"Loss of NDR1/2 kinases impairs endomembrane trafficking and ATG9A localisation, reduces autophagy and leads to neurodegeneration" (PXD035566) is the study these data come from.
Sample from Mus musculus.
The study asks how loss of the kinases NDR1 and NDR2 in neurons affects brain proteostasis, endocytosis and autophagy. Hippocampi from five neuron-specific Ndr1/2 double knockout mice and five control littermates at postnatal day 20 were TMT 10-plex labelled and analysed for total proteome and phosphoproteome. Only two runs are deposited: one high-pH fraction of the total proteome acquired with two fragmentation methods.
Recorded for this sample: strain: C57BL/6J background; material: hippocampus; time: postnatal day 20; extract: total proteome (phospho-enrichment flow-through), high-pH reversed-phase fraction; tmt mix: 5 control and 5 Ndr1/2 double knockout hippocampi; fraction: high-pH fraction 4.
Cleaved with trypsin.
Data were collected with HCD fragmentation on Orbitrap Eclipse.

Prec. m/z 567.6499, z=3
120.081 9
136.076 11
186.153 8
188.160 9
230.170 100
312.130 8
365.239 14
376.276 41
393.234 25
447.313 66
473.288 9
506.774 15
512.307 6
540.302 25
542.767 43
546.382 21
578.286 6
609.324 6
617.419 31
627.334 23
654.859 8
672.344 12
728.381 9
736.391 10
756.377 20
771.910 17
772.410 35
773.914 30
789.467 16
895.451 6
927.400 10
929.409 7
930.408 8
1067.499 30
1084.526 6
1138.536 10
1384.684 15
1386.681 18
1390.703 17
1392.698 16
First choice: (tmt)-YFSERGDAVAK(tmt) (confident)
Molecular formula: C71[13C]8H123N17[15N]2O22 | Share of listed intensity explained: 70% | Bond coverage: 9 of 10
Fragment assignments:
120.081 9 imm(F)
136.076 11 imm(Y)
186.153 8 ?
188.160 9 ?
230.170 100 cleaved tag
312.130 8 ?
365.239 14 a1+
376.276 41 y1+
393.234 25 b1+
447.313 66 y2+
473.288 9 y7++
506.774 15 ?
512.307 6 a2+
540.302 25 b2+
542.767 43 b7++
546.382 21 y3+
578.286 6 b8++
609.324 6 b3-H2O+
617.419 31 y4+
627.334 23 b3+
654.859 8 y10++
672.344 12 ?
728.381 9 a4+
736.391 10 ?
756.377 20 b4+
771.910 17 ?
772.410 35 ?
773.914 30 ?
789.467 16 y6+
895.451 6 b5-NH3+
927.400 10 ?
929.409 7 ?
930.408 8 ?
1067.499 30 b7-NH3+
1084.526 6 b7+
1138.536 10 b8-NH3+
1384.684 15 ?
1386.681 18 ?
1390.703 17 ?
1392.698 16 ?